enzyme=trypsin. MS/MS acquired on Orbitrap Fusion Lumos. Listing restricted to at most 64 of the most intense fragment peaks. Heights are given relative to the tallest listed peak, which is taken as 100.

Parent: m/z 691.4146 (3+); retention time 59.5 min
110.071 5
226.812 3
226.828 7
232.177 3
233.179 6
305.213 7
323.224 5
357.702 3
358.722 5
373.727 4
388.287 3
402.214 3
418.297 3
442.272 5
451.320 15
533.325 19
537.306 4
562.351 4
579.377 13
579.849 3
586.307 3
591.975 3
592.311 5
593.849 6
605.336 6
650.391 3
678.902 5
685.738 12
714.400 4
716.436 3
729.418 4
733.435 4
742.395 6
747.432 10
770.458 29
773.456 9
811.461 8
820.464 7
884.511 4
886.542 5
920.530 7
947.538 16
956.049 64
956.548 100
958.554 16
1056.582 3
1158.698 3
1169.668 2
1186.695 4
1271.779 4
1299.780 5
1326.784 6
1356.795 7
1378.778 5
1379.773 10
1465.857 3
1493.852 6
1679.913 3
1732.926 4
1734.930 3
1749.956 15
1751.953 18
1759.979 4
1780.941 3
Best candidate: [TMTpro]-LDGRPVMIIGHQK[TMTpro]
Assignment confidence: 0.99
Modifications: a TMTpro tag on the N-terminus and a TMTpro tag on K13 | Chemical formula: C80[13C]14H160N22[15N]4O23S | Monoisotopic mass: 2071.2221 Da | Intensity explained: 39% | Cleavages seen: 9 of 12 | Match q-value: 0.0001 | Stretches of unproven order: G3-R4, P5-M7
Peak identities:
110.071 Imm-H
305.213 intact tag
358.722 y3++
373.727 b4++
418.297 b1
451.320 y1
533.325 b2
537.306 b7++
562.351 a3
579.377 y2
593.849 b8++
650.391 b9++
678.902 b10++
685.738 p-NH3+++
716.436 y3
729.418 b4-NH3
733.435 y10-NH3++
747.432 b11++
770.458 y11++
773.456 y4
811.461 b12++
886.542 y5
1056.582 b7-NH3
1158.698 a8
1169.668 b8-NH3
1186.695 b8
1271.779 a9
1299.780 b9
1326.784 y9
1356.795 b10
1465.857 y10-NH3
1493.852 b11